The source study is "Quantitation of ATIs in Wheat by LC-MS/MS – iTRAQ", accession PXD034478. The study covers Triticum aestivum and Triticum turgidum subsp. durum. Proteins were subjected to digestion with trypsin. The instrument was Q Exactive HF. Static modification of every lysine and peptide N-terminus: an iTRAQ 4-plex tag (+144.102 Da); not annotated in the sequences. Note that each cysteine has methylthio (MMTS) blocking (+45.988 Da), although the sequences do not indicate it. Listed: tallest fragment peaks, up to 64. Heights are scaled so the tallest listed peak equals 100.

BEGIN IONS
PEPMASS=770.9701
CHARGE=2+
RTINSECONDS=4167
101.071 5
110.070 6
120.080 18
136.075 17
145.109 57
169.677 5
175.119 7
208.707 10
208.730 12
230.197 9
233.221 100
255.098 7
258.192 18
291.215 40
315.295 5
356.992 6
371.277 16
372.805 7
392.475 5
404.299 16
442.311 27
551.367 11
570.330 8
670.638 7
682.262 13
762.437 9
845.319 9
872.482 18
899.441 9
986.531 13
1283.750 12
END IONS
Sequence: ILALNASYFLK, confident, 99%
Formula: C69[13C]6H121N15[15N]2O17
Error: -0.8 ppm
Intensity explained: 51%
Bonds covered: 7 of 10
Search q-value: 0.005
Assignments: tag ion (145.109), y1 (291.215), b3 (442.311), Imm-F (120.080), b1 (258.192), Imm-Y (136.075), y2 (404.299), b2 (371.277), y7 (986.531), y10 (1283.750), y3 (551.367), a1 (230.197)